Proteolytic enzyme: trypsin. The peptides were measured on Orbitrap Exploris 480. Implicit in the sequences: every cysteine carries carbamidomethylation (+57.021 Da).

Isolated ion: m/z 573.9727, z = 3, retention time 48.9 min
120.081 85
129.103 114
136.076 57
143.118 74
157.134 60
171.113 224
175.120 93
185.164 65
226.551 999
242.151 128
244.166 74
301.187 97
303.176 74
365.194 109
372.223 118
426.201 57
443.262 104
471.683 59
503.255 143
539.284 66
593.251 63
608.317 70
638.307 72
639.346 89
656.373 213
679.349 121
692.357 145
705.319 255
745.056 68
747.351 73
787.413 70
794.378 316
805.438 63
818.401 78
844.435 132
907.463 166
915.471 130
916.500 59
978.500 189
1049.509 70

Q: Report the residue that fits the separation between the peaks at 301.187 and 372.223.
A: The distance between the peaks is 71.036, which fits the residue mass of alanine (A), 71.037.

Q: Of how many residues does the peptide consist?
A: 17 residues in total.

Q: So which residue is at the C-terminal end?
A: K (lysine).

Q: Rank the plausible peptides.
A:
1. INHPVMLAGMNVAAGPK | 0.99

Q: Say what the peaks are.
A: 244.166 (y(2)); 301.187 (y(3)); 372.223 (y(4)); 443.262 (y(5)); 656.373 (y(7)); 787.413 (y(8)); 844.435 (y(9)); 915.471 (y(10)); 365.194 (b(3)); 692.357 (b(6)); 805.438 (b(7)); 129.103 (y(1)-H2O); 639.346 (y(7)-NH3)
Further peaks fit a co-eluting peptide: VAALDANAFTR, 2+, precursor 574.81. Ions: 171.113 (b(2)); 175.120 (y(1)); 242.151 (b(3)); 608.317 (y(5)); 679.349 (y(6)); 794.378 (y(7)); 907.463 (y(8)); 978.500 (y(9))